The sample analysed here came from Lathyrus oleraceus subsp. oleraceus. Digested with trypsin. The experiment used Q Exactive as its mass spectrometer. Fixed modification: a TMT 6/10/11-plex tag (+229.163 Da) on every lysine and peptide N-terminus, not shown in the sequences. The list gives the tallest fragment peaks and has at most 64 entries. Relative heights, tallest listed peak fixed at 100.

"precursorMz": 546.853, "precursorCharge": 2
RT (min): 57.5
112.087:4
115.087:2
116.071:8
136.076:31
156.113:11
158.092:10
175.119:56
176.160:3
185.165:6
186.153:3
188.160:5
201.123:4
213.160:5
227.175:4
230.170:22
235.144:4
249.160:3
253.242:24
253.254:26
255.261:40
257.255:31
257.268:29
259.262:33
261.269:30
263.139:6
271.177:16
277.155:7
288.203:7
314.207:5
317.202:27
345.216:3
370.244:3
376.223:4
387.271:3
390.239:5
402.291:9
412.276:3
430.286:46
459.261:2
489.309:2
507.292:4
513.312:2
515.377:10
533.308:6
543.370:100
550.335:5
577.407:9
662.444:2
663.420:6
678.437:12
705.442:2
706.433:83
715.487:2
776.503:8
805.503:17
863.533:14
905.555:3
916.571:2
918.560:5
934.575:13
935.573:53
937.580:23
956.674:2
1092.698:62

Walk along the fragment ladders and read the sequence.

Precursor m/z 546.853, charge 2+, neutral mass 1091.691 Da.

y ladder from the C-terminus, baseline water + proton = 19.018:
y1 175.119: +156.101 = R
y2 288.203: +113.084 = L/I
y3 387.271: +99.068 = V
y4 550.335: +163.064 = Y
y5 663.420: +113.085 = L/I
y6 776.503: +113.083 = L/I
MH+ exceeds the last y ion by 316.20, corresponding to S with the terminal +229.16

Series: b; read from: N-terminus; start: a proton (1.007):
b1 317.202: +316.195 = S with the terminal +229.16
b2 430.286: +113.084 = L/I
b3 543.370: +113.084 = L/I
b4 706.433: +163.063 = Y
b5 805.503: +99.070 = V
Subtracting water and the last b ion from MH+: 269.19 = a gap (could be L/I + R, in either order)

Peptide match SLLYVIR; calc. mass 1091.691 Da. The mass differences alone cannot distinguish L from I.

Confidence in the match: 99%
Labelled peaks:
imm R-NH3 112.087
imm Y 136.076
y1-NH3 158.092
y1 175.119
VI-CO internal 185.165
VI internal 213.160
LL internal 227.175
intact tag 230.170
YV-CO internal 235.144
LY-CO internal 249.160
YV internal 263.139
y2-NH3 271.177
LY internal 277.155
y2 288.203
b1 317.202
y3-NH3 370.244
LYV internal 376.223
y3 387.271
LLY internal 390.239
a2 402.291
b2-H2O 412.276
b2 430.286
LLYV internal 489.309
a3 515.377
y4-NH3 533.308
b3 543.370
y4 550.335
y5 663.420
a4 678.437
b4 706.433
y6 776.503
b5 805.503
prec 1092.698